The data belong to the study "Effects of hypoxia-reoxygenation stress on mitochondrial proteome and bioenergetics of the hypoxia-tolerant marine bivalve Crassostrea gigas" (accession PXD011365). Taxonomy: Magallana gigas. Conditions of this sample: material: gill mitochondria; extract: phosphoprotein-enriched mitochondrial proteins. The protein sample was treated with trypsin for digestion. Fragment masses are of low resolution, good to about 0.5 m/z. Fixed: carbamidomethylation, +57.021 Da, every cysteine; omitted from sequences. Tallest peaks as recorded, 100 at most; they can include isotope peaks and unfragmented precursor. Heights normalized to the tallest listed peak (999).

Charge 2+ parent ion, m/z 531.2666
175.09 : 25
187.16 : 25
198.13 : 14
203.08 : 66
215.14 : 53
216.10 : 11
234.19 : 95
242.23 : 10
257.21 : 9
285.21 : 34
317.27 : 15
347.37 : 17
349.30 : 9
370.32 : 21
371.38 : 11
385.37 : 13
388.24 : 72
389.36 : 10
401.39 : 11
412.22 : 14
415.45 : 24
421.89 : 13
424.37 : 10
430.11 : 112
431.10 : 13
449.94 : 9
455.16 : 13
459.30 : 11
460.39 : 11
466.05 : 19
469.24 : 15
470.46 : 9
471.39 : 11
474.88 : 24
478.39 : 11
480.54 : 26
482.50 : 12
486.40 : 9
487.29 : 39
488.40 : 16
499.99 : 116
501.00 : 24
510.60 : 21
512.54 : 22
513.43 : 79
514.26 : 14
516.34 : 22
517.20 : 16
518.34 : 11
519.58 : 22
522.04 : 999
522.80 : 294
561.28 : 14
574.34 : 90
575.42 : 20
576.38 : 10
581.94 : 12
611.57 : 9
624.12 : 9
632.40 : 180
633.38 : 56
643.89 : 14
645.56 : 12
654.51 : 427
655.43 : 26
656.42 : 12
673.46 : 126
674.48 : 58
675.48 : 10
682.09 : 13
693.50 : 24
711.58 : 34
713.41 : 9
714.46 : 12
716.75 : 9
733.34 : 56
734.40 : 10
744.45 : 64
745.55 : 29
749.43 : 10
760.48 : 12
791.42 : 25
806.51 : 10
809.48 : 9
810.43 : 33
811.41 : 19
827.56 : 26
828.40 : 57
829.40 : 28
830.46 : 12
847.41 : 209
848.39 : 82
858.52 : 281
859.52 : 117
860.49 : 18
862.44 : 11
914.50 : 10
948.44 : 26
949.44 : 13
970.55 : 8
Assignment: ITNTPWDSK (prob. 99%)
Elemental formula: C47H72N12O16
Mass error: -0.3 ppm
Intensity explained: 41%
Backbone bonds with an ion: 5 of 8
Measured neutral mass: 1060.519 Da
Labelled peaks:
522.04: prec-H2O^2
847.41: y7
632.40: y5
430.11: b4
234.19: y2
848.39: y7 M+1
828.40: b7
633.38: y5 M+1
733.34: y6
215.14: b2
810.43: b7-H2O
948.44: y8
187.16: a2
474.88: y8^2
431.10: b4 M+1
949.44: y8 M+1
734.40: y6 M+1